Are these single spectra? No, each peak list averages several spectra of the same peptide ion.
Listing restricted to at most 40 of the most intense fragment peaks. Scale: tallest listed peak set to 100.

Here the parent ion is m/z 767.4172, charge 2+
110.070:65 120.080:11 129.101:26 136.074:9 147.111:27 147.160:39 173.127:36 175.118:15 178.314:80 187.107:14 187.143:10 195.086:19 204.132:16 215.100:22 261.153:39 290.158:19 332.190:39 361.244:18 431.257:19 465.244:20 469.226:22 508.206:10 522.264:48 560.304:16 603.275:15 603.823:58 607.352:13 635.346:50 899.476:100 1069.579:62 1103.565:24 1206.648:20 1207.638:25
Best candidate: DVIHGLPLEEVAGGK
Match confidence: 99%
Molecular formula: C68H112N18O22
Backbone bonds with an ion: 11 of 14
Source protein: Phosphoribosylamine--glycine ligase (purD, P15640)
Residues the ladder does not order: D1-V2, P7-E9
Assignments: 110.070 [imm(H)], 129.101 [y1-H2O], 147.111 [y1], 187.107 [a2], 195.086 [internal-HG], 204.132 [y2], 215.100 [b2], 261.153 [y3], 332.190 [y4], 431.257 [y5], 465.244 [b4], 469.226 [internal-PLEE], 522.264 [b5], 560.304 [y6], 603.823 [y12(2+)], 607.352 [a6], 635.346 [b6], 899.476 [y9], 1069.579 [y11], 1103.565 [b10], 1206.648 [y12], 1207.638 [y12+i]

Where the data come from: Organism of origin: Escherichia coli. Fragmented using HCD.